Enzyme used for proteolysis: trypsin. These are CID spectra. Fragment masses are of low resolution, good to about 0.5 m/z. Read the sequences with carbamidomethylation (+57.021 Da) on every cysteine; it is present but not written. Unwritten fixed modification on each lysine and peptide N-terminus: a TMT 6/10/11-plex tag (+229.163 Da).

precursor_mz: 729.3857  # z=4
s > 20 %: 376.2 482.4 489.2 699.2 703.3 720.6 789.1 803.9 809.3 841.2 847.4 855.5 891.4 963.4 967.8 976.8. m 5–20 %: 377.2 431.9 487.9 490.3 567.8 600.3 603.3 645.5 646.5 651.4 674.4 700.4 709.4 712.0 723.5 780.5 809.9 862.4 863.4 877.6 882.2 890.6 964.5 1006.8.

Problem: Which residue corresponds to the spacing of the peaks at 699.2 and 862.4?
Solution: Measured gap 163.2 versus residue mass 163.1: a match to tyrosine (Y).

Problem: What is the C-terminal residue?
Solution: Lysine, symbol K.

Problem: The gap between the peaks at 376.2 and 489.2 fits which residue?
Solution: The residue mass of leucine or isoleucine (L/I) is 113.1, which matches the gap of 113.0.

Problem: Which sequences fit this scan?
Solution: ALSVVYTPTFCQLACGQDGQLK - 99%

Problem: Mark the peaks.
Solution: 976.8 = y15^2 | 376.2 = y1 | 482.4 = b7^2 | 489.2 = y2 | 803.9 = y12^2 | 855.5 = b13^2 | 963.4 = b7 | 699.2 = b5 | 603.3 = y9^2 | 567.8 = y8^2 | 862.4 = b6 | 487.9 = y7^2 | 964.5 = b7+i | 600.3 = b4 | 700.4 = b5+i | 863.4 = b6+i | 674.4 = y4 | 377.2 = y1+i | 877.6 = y13^2 | 490.3 = y2+i

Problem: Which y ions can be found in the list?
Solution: y1, y2, y4, y7, y8, y9, y12, y13 and y15.

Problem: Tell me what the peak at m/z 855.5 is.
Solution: m/z 855.5, ion b13^2, the first 13 residues (ALSVVYTPTFCQL), charge 2+.

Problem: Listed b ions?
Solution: b4, b5, b6, b7 and b13.